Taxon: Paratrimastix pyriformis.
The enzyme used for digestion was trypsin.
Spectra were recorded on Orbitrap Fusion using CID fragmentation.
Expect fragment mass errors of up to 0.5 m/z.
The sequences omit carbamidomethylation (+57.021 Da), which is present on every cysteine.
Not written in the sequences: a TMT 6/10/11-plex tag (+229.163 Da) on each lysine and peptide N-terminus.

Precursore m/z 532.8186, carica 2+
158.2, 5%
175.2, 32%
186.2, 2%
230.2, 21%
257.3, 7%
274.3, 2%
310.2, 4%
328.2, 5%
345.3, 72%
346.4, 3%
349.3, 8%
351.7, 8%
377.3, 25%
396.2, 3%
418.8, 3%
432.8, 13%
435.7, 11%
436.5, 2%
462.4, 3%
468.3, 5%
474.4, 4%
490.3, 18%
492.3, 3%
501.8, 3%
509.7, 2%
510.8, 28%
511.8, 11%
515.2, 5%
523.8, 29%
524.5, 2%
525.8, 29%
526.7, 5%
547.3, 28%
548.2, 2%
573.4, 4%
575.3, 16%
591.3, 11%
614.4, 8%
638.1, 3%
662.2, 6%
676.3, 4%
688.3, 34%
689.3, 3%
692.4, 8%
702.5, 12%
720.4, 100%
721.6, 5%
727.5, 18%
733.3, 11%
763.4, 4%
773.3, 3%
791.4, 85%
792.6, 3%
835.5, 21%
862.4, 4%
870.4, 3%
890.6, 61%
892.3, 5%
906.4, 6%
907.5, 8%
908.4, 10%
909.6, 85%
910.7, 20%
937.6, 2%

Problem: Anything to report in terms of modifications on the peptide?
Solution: No, there is none to report.

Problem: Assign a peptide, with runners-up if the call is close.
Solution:
  FITEAVR: 99%

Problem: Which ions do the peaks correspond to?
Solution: {"175.2": "y1", "274.3": "y2", "345.3": "y3", "474.4": "y4", "575.3": "y5", "688.3": "y6", "377.3": "b1", "490.3": "b2", "591.3": "b3", "720.4": "b4", "791.4": "b5", "890.6": "b6", "158.2": "y1-NH3", "328.2": "y3-NH3", "573.4": "b3-H2O", "702.5": "b4-H2O", "349.3": "a1", "462.4": "a2", "692.4": "a4", "523.8": "precursor-H2O++", "689.3": "y6 M+1", "792.6": "b5 M+1"}

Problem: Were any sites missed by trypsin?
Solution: Zero missed sites.

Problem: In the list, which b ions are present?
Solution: b1, b2, b3, b4, b5 and b6.